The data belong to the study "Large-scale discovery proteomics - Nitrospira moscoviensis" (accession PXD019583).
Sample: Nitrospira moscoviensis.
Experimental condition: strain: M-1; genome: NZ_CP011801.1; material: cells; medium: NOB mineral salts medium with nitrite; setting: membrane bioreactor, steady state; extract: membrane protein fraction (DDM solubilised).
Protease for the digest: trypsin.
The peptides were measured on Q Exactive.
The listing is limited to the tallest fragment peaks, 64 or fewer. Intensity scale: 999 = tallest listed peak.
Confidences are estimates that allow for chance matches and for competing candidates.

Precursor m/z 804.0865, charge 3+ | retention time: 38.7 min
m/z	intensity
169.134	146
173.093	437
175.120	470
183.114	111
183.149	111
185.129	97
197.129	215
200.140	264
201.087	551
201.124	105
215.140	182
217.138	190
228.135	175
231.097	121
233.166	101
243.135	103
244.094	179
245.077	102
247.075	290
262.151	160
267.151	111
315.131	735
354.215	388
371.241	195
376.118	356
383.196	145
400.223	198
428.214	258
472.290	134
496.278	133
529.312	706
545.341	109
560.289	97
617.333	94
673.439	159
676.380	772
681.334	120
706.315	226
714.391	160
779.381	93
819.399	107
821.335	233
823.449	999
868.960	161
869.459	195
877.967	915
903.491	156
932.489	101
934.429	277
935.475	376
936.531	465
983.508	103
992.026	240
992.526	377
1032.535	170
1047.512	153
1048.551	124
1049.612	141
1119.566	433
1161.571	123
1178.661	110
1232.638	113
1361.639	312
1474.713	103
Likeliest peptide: AENLLN[Deamidated]QRYEEILFFGTPVR [near certain, 99%]
PTMs: deamidation on N6 | Molecular formula: C110H168N28O33 | Monoisotopic mass: 2409.2329 Da | Precursor error: +2.0 ppm | Matched intensity: 66% | Bond coverage: 14 of 19 | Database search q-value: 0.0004 | Protein's organism: Nitrospira moscoviensis | Precursor neutral mass: 2409.238 Da | Stretches of unproven order: A1-E2, Q7-E10, P18-V19
Annotated peaks: PV-CO internal at 169.134, a2 at 173.093, y1 at 175.120, PV internal at 197.129, b2 at 201.087, EI-CO internal at 215.140, y4-NH3 2+ at 228.135, EI internal at 243.135, EN internal at 244.094, b3 at 315.131, y3-NH3 at 354.215, y3 at 371.241, a4 at 400.223, b4 at 428.214, y4 at 472.290, y5 at 529.312, y6 at 676.380, y7 at 823.449, y14-H2O 2+ at 868.960, y14-NH3 2+ at 869.459, y14 2+ at 877.967, y15 2+ at 935.475, y8 at 936.531, y16-NH3 2+ at 983.508, y16 2+ at 992.026, y16 2+ isotope at 992.526, y9 at 1049.612, y10 at 1178.661, b11 at 1361.639, b12 at 1474.713